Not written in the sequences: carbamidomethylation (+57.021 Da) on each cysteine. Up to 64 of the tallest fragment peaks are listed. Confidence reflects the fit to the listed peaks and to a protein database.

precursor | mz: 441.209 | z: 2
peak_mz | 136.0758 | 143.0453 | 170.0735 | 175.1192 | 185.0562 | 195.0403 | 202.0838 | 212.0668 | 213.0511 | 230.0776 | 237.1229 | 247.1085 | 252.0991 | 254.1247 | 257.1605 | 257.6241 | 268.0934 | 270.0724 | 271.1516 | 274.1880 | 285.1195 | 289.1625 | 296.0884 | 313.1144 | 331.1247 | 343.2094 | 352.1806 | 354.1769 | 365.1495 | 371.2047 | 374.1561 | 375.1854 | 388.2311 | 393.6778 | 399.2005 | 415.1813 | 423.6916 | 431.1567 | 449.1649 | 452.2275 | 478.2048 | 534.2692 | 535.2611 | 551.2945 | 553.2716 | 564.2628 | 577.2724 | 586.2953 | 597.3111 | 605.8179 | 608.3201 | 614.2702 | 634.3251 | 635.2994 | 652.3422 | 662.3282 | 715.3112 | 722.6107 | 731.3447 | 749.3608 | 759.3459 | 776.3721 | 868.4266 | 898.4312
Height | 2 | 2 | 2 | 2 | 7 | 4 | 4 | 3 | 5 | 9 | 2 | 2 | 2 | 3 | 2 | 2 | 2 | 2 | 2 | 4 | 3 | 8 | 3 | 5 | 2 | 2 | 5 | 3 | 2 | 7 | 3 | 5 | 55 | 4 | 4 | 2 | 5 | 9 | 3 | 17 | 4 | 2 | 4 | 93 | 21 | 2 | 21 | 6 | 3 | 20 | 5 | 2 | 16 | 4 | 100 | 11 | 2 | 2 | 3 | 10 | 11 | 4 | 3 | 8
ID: DNTYNRV
Chance of being right: 98%
Mods: none
Molecular formula: C36H56N12O14
Calculated monoisotopic mass: 880.4039 Da
Matched intensity: 56%
Bonds covered: 4 of 6
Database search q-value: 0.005
Species: Homo sapiens
Measured neutral mass: 880.403 Da
Annotated peaks: 136.0758 Imm-Y, 202.0838 a2, 212.0668 b2-H2O, 213.0511 b2-NH3, 230.0776 b2, 257.1605 y2-NH3, 271.1516 int(NR), 274.1880 y2, 313.1144 b3-H2O, 331.1247 b3, 371.2047 y3-NH3, 374.1561 b6-NH3 2+, 375.1854 y6-NH3 2+, 388.2311 y3, 534.2692 y4-NH3, 535.2611 int(TYNR), 551.2945 y4, 652.3422 y5, 749.3608 y6-NH3

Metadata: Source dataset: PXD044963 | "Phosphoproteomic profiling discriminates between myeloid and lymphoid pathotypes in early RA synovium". This one is from Homo sapiens. Sample conditions: material: synovial tissue biopsy; clinical group: rheumatoid arthritis, lymphoid pathotype; treatment: none (treatment-naive); extract: total proteome. Protein digestion was performed with trypsin. Instrument = Q Exactive.